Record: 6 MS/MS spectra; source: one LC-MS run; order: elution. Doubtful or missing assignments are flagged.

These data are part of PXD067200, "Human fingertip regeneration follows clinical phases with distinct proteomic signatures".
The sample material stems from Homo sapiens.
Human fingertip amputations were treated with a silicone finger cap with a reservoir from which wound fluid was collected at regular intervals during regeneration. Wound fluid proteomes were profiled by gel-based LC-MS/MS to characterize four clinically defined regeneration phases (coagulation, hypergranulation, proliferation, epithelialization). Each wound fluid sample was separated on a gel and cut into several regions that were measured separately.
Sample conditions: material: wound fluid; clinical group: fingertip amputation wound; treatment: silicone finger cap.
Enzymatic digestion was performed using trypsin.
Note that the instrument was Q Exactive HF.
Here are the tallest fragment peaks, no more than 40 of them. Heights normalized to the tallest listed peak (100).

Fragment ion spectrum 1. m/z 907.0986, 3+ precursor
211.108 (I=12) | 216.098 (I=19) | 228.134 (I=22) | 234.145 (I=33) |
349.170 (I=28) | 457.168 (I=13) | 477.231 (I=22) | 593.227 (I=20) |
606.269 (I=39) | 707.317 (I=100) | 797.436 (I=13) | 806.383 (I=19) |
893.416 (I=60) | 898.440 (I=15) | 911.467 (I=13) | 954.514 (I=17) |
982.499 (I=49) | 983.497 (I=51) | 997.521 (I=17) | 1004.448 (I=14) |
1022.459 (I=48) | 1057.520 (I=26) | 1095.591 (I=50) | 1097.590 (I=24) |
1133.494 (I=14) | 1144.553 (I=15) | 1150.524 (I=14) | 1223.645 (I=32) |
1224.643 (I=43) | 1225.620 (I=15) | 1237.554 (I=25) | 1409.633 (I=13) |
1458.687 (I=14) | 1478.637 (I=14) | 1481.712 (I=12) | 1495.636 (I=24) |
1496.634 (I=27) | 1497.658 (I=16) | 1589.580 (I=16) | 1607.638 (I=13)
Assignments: 234.145 is y2, 349.170 is y3, 477.231 is y4, 606.269 is y5, 707.317 is y6, 806.383 is y7, 893.416 is y8, 1022.459 is y9, 1150.524 is y10, 1237.554 is y11, 1495.636 is y14, 228.134 is b2, 983.497 is b8, 1224.643 is b10, 1057.520 is b19 2+, 1004.448 is y9-H2O, 1133.494 is y10-NH3, 1478.637 is y14-NH3, 1144.553 is y21-H2O 2+, 211.108 is b2-NH3, 216.098 is internal-QS, 1496.634 is y14 isotope
Putative IDs:
1) VQWK(+42.01)VDNALQSGNSQESVTEQDSK | very likely, 85%
Cleavages seen: 13 of 23 | Order not shown by the fragments: V1-Q2, W3-A8, L9-Q10, S11-N13, S23-K24

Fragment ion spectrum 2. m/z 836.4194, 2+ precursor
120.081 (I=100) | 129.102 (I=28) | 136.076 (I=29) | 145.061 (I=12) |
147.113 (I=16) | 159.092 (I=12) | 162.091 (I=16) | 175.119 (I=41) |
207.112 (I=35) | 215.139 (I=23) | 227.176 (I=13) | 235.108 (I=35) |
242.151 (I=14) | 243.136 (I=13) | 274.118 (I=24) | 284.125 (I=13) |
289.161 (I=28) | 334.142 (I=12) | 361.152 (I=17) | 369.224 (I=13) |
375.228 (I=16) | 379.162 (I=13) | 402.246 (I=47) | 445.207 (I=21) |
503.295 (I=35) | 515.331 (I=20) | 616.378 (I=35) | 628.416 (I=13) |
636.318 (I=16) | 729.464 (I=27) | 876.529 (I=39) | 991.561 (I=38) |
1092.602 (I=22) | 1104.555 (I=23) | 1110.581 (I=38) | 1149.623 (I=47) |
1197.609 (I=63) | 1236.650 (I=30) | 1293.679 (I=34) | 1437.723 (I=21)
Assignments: 175.119 is y1, 375.228 is y3, 1236.650 is y11, 1293.679 is y12, 1437.723 is y14, 235.108 is b2, 379.162 is b4, 274.118 is b3-H2O, 361.152 is b4-H2O, 207.112 is a2, 120.081 is Imm-F
Putative IDs:
1) FSGSGAGTDFTLK(+27.99)ISR | long shot, 20%
2) FSGSGAGT(+27.99)DFTLKISR | long shot, 10%
3) FSGSGAGTDFT(+27.99)LKISR | long shot, 10%
These differ only in where the modification sits.

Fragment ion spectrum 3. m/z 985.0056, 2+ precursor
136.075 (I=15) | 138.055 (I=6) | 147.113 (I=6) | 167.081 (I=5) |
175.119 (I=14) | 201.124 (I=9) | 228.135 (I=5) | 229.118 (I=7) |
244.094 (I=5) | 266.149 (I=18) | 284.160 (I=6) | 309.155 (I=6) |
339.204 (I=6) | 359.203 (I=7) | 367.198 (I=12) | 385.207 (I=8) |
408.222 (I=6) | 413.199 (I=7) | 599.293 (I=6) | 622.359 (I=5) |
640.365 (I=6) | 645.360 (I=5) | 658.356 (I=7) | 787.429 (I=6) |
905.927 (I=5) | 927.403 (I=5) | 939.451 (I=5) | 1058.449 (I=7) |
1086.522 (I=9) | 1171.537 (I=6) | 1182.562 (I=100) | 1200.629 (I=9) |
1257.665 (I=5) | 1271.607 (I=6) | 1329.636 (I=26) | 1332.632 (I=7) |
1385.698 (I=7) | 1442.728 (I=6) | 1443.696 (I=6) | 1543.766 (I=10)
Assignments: 147.113 is y1, 1182.562 is y11, 1329.636 is y12, 1442.728 is y13, 1543.766 is y14, 640.365 is b7, 787.429 is b8, 309.155 is b4-H2O, 408.222 is b5-H2O, 622.359 is b7-H2O, 201.124 is internal-VT, 266.149 is internal-PSV-H2O, 284.160 is internal-PSV, 385.207 is internal-PSVT, 645.360 is internal-PSVTLF
Putative IDs:
1) AAPSVTLFPPSSEELQAN(-17.03)K | long shot, 25%
2) AAPSVTLFPPSSEELQ(-17.03)ANK | long shot, 15%
These differ only in where the modification sits.

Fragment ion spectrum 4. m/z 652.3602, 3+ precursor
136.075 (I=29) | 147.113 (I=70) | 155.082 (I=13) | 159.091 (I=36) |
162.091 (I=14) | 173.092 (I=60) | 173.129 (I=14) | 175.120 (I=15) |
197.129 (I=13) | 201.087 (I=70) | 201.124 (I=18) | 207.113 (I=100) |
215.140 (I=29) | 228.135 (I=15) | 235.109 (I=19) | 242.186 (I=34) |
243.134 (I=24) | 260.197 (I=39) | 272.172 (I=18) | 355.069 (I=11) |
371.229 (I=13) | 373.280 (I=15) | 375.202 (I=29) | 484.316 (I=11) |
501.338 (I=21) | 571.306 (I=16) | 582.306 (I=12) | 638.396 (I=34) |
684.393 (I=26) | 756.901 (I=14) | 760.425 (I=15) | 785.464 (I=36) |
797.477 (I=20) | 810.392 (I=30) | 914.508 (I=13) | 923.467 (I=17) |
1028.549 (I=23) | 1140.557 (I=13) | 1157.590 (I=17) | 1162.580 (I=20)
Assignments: 147.113 is y1, 260.197 is y2, 373.280 is y3, 501.338 is y4, 638.396 is y5, 785.464 is y6, 914.508 is y7, 1028.549 is y8, 1157.590 is y9, 756.901 is y12 2+, 201.087 is b2, 571.306 is b5, 684.393 is b6, 797.477 is b7, 242.186 is y2-H2O, 484.316 is y4-NH3, 1140.557 is y9-NH3, 173.092 is a2, 215.140 is internal-EL-CO, 243.134 is internal-EL, 371.229 is internal-ELK
Putative IDs:
1) AELKELLENEFHQILK with an M+1 precursor | near certain, 99%
Cleavages seen: 13 of 15 | Protein's organism: Homo sapiens | Order not shown by the fragments: A1-E2, L3-K4

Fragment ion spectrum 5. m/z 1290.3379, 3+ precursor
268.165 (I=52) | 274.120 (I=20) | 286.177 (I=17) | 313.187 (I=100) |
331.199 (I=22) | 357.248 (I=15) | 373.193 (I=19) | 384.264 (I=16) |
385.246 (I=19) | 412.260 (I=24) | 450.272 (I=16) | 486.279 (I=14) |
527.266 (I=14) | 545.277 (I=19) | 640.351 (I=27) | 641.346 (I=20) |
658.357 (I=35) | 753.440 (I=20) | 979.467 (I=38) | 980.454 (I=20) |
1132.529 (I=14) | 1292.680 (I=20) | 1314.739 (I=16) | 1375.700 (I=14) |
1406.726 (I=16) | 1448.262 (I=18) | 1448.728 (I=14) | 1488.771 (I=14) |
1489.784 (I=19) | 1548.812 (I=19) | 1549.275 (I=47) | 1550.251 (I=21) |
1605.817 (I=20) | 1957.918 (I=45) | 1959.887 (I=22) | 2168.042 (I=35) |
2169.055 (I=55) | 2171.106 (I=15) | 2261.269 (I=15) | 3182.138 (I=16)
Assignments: 331.199 is y3, 1314.739 is y13, 1488.771 is y15, 1292.680 is y26 2+, 286.177 is b3, 385.246 is b4, 545.277 is b5, 658.357 is b6, 313.187 is y3-H2O, 373.193 is y7-H2O 2+, 268.165 is b3-H2O, 527.266 is b5-H2O, 640.351 is b6-H2O, 753.440 is b7-H2O, 412.260 is internal-SPVK, 486.279 is internal-LVC(+57.02)L, 1489.784 is y15 isotope
Putative IDs:
1) ATLVC(+57.02)LISDFYPGAVTVAWKADSSPVKAGVETTTPSK with an M+2 precursor | toss-up, 60%

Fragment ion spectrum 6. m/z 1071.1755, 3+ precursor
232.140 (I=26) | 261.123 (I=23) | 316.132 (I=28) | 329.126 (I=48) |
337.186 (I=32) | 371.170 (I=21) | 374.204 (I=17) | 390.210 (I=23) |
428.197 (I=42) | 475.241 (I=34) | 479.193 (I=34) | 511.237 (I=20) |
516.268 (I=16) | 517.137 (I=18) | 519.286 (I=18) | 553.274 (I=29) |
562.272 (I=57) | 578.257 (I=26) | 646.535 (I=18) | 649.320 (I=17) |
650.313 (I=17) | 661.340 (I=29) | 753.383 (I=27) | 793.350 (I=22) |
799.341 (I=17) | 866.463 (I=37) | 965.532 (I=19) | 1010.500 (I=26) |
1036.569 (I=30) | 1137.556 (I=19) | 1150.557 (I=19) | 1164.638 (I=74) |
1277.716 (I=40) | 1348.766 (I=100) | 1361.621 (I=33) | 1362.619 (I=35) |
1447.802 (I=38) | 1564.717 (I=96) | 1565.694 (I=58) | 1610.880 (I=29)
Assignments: none made
Putative IDs: no confident match